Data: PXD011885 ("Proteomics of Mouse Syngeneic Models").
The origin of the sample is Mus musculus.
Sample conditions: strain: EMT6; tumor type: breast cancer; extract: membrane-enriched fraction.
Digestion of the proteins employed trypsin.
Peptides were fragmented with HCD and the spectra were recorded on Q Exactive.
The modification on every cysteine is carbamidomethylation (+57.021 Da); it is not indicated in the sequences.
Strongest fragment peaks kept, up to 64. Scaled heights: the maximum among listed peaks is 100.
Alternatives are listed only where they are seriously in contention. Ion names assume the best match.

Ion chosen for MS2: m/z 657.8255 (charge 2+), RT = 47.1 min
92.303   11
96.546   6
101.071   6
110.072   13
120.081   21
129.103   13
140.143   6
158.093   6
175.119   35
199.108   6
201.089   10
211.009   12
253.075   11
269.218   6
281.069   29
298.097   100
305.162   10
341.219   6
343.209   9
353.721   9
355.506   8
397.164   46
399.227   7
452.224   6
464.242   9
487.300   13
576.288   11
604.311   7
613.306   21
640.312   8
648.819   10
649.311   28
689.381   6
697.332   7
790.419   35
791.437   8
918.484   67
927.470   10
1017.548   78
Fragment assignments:
175.12,y1
576.29,y4
689.38,y5
790.42,y6
918.48,y7
1017.55,y8
298.10,b2
397.16,b3
158.09,y1-NH3
648.82,precursor-H2O²⁺
649.31,precursor-NH3²⁺
101.07,Imm-Q
110.07,Imm-H
Ranked matches:
1. CHVQTIQLCR [99%]
Chemical formula: C53H91N19O16S2
Precursor error: +2.4 ppm
Bonds covered: 6 of 9
Protein's organism: Mus musculus
Observed mass: 1313.636 Da
Stretches of unproven order: C1-H2, Q7-C9